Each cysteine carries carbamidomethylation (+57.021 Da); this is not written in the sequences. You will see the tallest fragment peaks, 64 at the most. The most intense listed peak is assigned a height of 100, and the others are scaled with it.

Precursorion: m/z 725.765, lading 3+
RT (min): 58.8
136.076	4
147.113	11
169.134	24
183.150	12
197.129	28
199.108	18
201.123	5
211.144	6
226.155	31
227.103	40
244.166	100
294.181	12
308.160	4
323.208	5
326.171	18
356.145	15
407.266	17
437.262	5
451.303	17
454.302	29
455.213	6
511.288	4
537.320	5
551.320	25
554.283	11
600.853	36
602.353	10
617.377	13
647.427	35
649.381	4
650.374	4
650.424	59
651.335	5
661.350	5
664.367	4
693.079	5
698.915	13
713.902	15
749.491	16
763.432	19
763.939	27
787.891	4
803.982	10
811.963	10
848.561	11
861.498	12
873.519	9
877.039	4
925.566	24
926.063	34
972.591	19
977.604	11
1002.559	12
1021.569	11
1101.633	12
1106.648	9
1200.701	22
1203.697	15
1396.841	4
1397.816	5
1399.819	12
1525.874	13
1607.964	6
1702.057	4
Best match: VPEPPKKPVPEEVVPVPIPK
ID confidence: 99%
Elemental formula: C104H171N23O27; Monoisotopic mass: 2174.2715 Da; Intensity explained: 80%; Bond coverage: 15 of 19; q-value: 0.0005
Ions assigned:
136.076	4 (?)
147.113	11 (y_1)
169.134	24 (a_2)
183.150	12 (internal-PI-CO)
197.129	28 (b_2)
199.108	18 (internal-PE-CO)
201.123	5 (?)
211.144	6 (internal-PI)
226.155	31 (y_2-H2O)
227.103	40 (internal-PE)
244.166	100 (y_2)
294.181	12 (internal-PVP)
308.160	4 (b_3-H2O)
323.208	5 (internal-PPK)
326.171	18 (b_3)
356.145	15 (internal-PEE)
407.266	17 (internal-PVPI)
437.262	5 (b_8(2+))
451.303	17 (internal-PPKK)
454.302	29 (y_4)
455.213	6 (internal-VPEE)
511.288	4 (?)
537.320	5 (?)
551.320	25 (?)
554.283	11 (internal-PEEVV)
600.853	36 (?)
602.353	10 (y_11(2+))
617.377	13 (y_17(3+))
647.427	35 (internal-PPKKPV)
649.381	4 (?)
650.374	4 (?)
650.424	59 (y_6)
651.335	5 (internal-PVPEEV)
661.350	5 (?)
664.367	4 (b_12(2+))
693.079	5 (?)
698.915	13 (?)
713.902	15 (b_13(2+))
749.491	16 (y_7)
763.432	19 (b_14(2+))
763.939	27 (b_14(2+) 13C)
787.891	4 (?)
803.982	10 (?)
811.963	10 (b_15(2+))
848.561	11 (y_8)
861.498	12 (b_16(2+))
873.519	9 (b_8)
877.039	4 (y_16(2+))
925.566	24 (y_17(2+))
926.063	34 (y_17(2+) 13C)
972.591	19 (b_9)
977.604	11 (y_9)
1002.559	12 (?)
1021.569	11 (?)
1101.633	12 (?)
1106.648	9 (y_10)
1200.701	22 (?)
1203.697	15 (y_11)
1396.841	4 (?)
1397.816	5 (?)
1399.819	12 (y_13)
1525.874	13 (b_14)
1607.964	6 (?)
1702.057	4 (?)

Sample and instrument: Species of origin: Mus musculus. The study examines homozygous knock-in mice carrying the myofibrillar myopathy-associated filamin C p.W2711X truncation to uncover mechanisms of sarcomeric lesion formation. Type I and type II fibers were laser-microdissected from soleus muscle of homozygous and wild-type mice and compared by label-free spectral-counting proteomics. Experimental condition: material: soleus muscle fiber sarcoplasm, laser-microdissected; extract: tryptic digest. Cleaved with trypsin. The experiment used Q Exactive as its mass spectrometer.